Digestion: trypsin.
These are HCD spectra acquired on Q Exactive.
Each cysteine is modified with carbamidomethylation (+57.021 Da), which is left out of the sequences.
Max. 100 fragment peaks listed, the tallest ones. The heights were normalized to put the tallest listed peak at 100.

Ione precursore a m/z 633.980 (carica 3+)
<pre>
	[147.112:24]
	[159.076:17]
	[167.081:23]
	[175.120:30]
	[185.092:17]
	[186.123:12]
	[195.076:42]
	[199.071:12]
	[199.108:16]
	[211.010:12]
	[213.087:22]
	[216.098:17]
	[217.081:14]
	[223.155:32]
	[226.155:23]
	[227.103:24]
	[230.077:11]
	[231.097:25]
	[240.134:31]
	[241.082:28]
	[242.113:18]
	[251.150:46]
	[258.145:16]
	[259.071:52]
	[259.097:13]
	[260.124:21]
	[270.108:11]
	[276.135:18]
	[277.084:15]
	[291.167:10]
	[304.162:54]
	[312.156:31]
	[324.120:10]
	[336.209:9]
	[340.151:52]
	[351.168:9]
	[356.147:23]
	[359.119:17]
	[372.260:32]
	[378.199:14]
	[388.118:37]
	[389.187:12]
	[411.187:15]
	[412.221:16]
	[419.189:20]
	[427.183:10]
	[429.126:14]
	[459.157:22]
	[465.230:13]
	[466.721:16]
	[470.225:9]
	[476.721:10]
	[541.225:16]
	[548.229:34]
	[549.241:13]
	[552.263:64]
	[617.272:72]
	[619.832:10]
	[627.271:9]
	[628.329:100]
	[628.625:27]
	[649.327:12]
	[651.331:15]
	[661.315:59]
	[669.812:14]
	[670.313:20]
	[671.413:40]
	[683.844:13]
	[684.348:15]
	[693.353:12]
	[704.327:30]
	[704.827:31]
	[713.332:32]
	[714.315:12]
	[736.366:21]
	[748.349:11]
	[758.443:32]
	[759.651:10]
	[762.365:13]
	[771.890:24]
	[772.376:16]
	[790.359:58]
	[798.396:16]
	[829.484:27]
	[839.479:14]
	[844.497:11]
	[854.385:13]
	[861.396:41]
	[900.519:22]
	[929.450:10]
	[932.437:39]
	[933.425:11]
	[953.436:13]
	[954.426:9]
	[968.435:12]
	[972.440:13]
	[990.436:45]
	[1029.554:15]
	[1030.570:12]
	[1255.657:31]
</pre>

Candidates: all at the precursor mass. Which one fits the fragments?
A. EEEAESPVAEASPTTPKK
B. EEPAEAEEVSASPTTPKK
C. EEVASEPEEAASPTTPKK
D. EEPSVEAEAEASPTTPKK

Chosen: C (EEVASEPEEAASPTTPKK).

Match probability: 0.99
Ion assignments:
* 147.112 = y1
* 372.260 = y3
* 671.413 = y6
* 336.209 = y6^2+
* 758.443 = y7
* 829.484 = y8
* 900.519 = y9
* 1029.554 = y10
* 1255.657 = y12
* 628.329 = y12^2+
* 736.366 = y14^2+
* 771.890 = y15^2+
* 259.097 = b2
* 683.844 = y13-H2O^2+
* 684.348 = y13-NH3^2+
* 241.082 = b2-H2O
* 340.151 = b3-H2O
* 411.187 = b4-H2O
* 627.271 = b6-H2O
* 231.097 = a2
* 240.134 = VAS-H2O internal
* 258.145 = VAS internal
* 356.147 = EPE internal
* 427.183 = PEEA internal